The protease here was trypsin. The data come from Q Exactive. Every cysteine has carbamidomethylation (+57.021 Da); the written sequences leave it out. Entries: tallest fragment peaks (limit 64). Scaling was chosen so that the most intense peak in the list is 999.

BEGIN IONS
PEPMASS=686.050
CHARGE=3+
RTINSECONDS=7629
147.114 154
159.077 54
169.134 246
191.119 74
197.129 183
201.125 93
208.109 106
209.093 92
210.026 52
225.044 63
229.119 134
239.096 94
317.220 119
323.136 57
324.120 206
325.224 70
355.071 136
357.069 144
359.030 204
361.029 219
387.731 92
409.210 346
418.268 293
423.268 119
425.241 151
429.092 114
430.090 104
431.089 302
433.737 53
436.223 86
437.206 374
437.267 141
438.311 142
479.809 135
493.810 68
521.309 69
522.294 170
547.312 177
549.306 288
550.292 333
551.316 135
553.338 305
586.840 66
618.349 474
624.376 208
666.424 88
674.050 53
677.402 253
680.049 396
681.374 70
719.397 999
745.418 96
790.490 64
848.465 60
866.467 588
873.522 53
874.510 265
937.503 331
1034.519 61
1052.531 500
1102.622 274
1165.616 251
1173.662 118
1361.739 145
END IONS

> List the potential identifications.
- QPDLIKPVLDAFTAETGIK, very high, 99%

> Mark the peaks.
147.114 [y1], 317.220 [y3], 418.268 [y4], 547.312 [y5], 618.349 [y6], 719.397 [y7], 866.467 [y8], 433.737 [y8^2+], 937.503 [y9], 1052.531 [y10], 1165.616 [y11], 1361.739 [y13], 681.374 [y13^2+], 745.418 [y14^2+], 201.125 [y4-17^2+], 1034.519 [y10-18], 208.109 [b2-18], 209.093 [b2-17], 323.136 [b3-18], 324.120 [b3-17], 436.223 [b4-18], 437.206 [b4-17], 549.306 [b5-18], 550.292 [b5-17], 677.402 [b6-18], 387.731 [b7-18^2+], 873.522 [b8-18], 874.510 [b8-17], 437.267 [b8-18^2+], 493.810 [b9-18^2+], 1102.622 [b10-17], 551.316 [b10-18^2+], 1173.662 [b11-17], 586.840 [b11-18^2+], 680.049 [parent-18^3+], 159.077 [internal TG], 169.134 [internal PV-28], 197.129 [internal PV], 229.119 [internal DL], 325.224 [internal KPV], 425.241 [internal PVLD], 438.311 [internal IKPV]

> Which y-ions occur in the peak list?
y1, y3, y4, y5, y6, y7, y8, y9, y10, y11, y13 and y14.

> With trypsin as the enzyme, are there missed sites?
No, none.

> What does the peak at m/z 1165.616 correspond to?
m/z 1165.616 is y11: the last 11 residues (LDAFTAETGIK), charge 1+.